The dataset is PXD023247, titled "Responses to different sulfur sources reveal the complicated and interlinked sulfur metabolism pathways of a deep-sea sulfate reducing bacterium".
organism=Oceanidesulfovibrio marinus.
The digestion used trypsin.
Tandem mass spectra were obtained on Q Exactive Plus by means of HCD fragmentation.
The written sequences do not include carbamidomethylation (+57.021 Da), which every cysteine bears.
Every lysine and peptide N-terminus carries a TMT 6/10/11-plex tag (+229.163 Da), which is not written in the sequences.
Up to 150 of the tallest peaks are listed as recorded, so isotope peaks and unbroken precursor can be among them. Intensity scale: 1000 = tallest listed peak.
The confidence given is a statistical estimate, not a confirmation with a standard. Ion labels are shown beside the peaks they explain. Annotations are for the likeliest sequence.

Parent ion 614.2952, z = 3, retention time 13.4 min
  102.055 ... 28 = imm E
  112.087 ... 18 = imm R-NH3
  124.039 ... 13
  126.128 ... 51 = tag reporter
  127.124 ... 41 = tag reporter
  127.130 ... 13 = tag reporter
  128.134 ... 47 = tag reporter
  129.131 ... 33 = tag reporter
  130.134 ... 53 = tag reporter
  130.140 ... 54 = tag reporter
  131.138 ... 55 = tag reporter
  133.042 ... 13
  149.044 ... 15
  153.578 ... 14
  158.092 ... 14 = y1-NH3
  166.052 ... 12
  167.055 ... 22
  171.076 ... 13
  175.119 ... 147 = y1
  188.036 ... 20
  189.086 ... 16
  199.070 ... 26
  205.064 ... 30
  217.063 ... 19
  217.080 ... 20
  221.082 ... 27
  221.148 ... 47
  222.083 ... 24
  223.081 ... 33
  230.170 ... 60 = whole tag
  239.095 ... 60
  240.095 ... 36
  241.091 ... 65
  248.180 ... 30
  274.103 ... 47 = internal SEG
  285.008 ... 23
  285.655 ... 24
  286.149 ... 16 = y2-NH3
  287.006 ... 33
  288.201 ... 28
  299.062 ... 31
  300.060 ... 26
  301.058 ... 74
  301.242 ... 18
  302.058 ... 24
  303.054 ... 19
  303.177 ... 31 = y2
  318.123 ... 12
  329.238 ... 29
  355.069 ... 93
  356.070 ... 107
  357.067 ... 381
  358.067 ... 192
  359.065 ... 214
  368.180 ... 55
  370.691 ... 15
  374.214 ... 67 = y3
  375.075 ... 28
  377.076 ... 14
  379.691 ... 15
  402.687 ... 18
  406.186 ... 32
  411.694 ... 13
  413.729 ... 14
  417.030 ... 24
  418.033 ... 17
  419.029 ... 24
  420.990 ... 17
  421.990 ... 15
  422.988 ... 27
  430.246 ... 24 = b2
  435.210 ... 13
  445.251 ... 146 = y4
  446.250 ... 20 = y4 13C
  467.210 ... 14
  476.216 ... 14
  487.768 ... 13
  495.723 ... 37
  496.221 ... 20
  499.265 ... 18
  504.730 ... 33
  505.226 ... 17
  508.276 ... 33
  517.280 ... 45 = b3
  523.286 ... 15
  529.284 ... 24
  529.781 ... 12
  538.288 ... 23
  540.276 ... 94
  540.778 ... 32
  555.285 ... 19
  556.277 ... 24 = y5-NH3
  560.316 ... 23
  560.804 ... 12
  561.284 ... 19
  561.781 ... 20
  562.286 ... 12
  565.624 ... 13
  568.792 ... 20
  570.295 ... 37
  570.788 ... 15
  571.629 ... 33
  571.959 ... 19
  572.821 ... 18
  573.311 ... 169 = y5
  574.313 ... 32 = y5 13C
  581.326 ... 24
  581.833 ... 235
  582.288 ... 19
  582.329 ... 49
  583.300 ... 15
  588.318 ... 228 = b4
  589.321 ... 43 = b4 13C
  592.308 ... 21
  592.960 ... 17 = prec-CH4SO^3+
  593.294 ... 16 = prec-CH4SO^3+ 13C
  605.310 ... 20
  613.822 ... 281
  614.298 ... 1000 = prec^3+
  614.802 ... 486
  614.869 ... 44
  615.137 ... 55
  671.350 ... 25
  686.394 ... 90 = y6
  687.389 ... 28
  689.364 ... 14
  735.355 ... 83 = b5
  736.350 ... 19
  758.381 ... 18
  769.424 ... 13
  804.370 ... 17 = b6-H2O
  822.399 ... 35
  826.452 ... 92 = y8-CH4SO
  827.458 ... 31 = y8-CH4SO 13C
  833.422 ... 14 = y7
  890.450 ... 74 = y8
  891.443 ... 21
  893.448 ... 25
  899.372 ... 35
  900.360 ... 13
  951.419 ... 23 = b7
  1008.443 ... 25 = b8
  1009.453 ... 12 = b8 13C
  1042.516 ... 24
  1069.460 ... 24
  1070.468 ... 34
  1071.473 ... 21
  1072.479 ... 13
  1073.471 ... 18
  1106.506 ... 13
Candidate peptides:
- AESAM[Oxidation]SEGM[Oxidation]LQAAQR: 99%
Modifications: oxidation on M5 and oxidation on M9
Monoisotopic mass: 1839.8658 Da
Error: -1.1 ppm
Explained intensity: 40%
Bond coverage: 12 of 14
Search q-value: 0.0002
Precursor neutral mass: 1839.864 Da